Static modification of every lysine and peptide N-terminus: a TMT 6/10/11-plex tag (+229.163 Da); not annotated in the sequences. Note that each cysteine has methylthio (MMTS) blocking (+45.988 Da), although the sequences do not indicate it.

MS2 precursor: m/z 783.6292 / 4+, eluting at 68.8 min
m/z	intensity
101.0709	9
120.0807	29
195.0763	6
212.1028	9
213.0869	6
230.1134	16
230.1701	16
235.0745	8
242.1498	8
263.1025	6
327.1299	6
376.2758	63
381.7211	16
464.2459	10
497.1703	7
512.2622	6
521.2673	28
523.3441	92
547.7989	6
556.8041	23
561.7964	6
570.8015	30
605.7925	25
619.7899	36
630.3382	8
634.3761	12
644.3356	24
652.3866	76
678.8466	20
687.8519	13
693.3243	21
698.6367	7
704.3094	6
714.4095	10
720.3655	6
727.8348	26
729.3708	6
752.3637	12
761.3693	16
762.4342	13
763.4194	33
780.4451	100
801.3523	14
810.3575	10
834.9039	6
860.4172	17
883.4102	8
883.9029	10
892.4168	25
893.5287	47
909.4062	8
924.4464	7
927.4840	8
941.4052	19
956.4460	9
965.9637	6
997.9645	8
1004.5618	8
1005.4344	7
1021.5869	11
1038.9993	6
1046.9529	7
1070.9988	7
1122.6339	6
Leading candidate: RAGAEGSS[Phospho]NVFSM[Oxidation]FDQTQIQEFK
Match confidence: uncertain
Other possibilities: RAGAEGS[Phospho]SNVFSM[Oxidation]FDQTQIQEFK [uncertain]
These differ only in where the modification sits.
Observed mass: 3130.488 Da
Ion assignments (top candidate):
  101.0709 immonium Q
  120.0807 immonium F
  212.1028 internal QT-H2O
  230.1134 internal QT
  230.1701 tag ion
  235.0745 internal SM[Oxidation]
  242.1498 internal QI
  263.1025 internal FD
  376.2758 y1
  381.7211 y4-H2O²⁺
  464.2459 b8-H3PO4²⁺
  497.1703 internal SM[Oxidation]FD
  521.2673 b9-H3PO4²⁺
  523.3441 y2
  570.8015 b10-H3PO4²⁺
  619.7899 b10²⁺
  634.3761 y3-H2O
  644.3356 b11-H3PO4²⁺
  652.3866 y3
  687.8519 b12-H3PO4²⁺
  693.3243 b11²⁺
  714.4095 b5
  727.8348 b12-H2O²⁺
  761.3693 b13-H3PO4²⁺
  762.4342 y4-H2O
  763.4194 y4-NH3
  780.4451 y4
  801.3523 b13-H2O²⁺
  810.3575 b13²⁺
  834.9039 b14-H3PO4²⁺
  892.4168 b15-H3PO4²⁺
  893.5287 y5
  927.4840 b8-H3PO4
  941.4052 b15²⁺
  956.4460 b16-H3PO4²⁺
  1004.5618 y6-NH3
  1005.4344 b16²⁺
  1021.5869 y6
  1046.9529 b17-H2O²⁺
  1070.9988 b18-H3PO4²⁺
  1122.6339 y7

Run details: The sample analysed here came from Mus musculus. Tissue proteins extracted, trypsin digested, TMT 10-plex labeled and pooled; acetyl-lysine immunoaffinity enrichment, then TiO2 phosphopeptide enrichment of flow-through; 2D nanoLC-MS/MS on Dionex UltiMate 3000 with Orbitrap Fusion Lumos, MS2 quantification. Experimental condition: strain: C57BL/6J; material: quadriceps muscle; extract: TiO2 phosphopeptide enrichment (acetyl-lysine flow-through); sex: male; mixed groups: young, aged, aged + Corylin, pooled reference. Proteins were proteolysed with trypsin. Instrument for these spectra: Orbitrap Fusion Lumos.